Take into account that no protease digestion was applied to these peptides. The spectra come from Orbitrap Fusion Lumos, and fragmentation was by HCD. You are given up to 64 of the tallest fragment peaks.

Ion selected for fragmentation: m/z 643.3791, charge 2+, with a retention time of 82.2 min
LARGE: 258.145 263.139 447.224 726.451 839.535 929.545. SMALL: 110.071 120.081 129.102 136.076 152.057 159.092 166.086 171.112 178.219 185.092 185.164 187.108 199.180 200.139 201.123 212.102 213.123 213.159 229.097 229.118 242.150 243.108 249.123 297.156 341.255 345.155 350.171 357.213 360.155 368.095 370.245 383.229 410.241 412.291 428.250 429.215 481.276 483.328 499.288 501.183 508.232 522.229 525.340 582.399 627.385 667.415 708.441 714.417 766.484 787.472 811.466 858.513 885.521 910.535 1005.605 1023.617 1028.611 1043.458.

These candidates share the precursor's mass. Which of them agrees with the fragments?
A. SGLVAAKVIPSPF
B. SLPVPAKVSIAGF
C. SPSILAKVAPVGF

Answer: A
A count of matched b and y ions gives 16 for A, 2 for B and 2 for C.

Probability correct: 0.99
Matched peaks:
y2	263.139
b9	839.535
b3	258.145
b8	726.451
y9	929.545
y4	447.224
immonium F	120.081
b11	1023.617
b11-H2O	1005.605
y8	858.513
b6	499.288
y3	350.171
y10	1028.611
b5	428.250
b8-H2O	708.441
b7	627.385
internal-AK	200.139
y7	787.472
b4	357.213
internal-PS	185.092
y1	166.086
y4-H2O	429.215
internal-LV	213.159
internal-VAAK	370.245
internal-LV-CO	185.164
b5-H2O	410.241
internal-VAA	242.150
internal-AKVI	412.291
internal-KVI	341.255
b6-H2O	481.276
internal-GL	171.112